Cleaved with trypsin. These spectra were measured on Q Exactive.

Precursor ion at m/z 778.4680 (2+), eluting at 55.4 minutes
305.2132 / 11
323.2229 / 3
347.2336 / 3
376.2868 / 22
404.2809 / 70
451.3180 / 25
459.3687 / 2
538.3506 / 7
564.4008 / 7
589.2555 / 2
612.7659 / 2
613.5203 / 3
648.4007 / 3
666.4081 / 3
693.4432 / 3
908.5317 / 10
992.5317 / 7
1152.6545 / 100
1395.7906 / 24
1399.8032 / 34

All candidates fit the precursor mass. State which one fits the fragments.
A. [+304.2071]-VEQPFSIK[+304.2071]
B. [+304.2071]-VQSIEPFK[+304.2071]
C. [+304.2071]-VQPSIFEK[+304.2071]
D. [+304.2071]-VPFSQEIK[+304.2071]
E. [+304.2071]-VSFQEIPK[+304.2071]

Answer: D ([+304.2071]-VPFSQEIK[+304.2071]).

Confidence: very high
Annotated peaks:
m/z 1152.6545: y7
m/z 404.2809: b1
m/z 451.3180: y1
m/z 376.2868: a1
m/z 305.2132: tag ion
m/z 908.5317: y5
m/z 992.5317: b6
m/z 564.4008: y2
m/z 693.4432: y3
m/z 648.4007: b3
m/z 589.2555: int PFSQE